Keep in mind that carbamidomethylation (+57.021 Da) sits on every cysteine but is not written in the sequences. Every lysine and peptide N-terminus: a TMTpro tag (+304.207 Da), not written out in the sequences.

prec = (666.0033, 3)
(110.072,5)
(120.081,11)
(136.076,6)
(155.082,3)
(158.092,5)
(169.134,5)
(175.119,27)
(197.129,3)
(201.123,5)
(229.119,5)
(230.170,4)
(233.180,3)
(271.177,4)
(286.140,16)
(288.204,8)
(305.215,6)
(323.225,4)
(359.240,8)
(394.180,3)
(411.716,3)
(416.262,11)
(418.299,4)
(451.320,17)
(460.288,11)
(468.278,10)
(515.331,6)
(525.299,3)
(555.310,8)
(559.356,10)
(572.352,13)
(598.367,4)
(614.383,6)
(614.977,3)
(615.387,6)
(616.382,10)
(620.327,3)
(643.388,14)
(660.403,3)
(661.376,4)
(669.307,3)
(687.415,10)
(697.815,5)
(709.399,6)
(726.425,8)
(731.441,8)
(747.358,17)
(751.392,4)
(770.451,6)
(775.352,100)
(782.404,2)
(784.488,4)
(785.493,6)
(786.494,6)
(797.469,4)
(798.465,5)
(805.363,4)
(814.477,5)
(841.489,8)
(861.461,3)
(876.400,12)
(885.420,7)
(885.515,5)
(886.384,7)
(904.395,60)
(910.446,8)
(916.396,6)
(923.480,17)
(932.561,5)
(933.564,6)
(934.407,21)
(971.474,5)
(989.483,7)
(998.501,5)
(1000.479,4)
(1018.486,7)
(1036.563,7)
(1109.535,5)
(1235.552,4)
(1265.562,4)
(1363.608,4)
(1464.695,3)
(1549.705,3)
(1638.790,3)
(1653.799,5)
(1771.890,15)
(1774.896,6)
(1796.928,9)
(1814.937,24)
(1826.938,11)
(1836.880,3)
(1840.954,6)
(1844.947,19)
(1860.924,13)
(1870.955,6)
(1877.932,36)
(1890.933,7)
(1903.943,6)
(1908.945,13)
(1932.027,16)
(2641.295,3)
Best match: YSPEEIAM[+15.9949]ATVTALR, carrying an aluminium ion in place of three protons (+23.958 Da) at an undetermined site
Certainty: 90%
Annotated peaks: 175.12 is y1; 934.41 is b5; 460.29 is y4; 559.36 is y5; 468.28 is b1; 731.44 is y7; 555.31 is b2; 359.24 is y3; 288.20 is y2; 916.40 is b5-H2O; 136.08 is immonium Y; 305.22 is cleaved tag; 885.52 is y9-CH4SO; 998.50 is p++; 158.09 is y1-NH3; 814.48 is y8-CH4SO; 1265.56 is b8; 805.36 is b4; 271.18 is y2-NH3; 660.40 is y6

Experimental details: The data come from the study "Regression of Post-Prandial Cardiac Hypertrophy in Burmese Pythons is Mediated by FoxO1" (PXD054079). Species: Python bivittatus. Digestion was done with trypsin. The peptides were measured on Q Exactive HF-X. These are deconvoluted peaks, so an ion of higher charge, the precursor included, can appear at its 1+ m/z.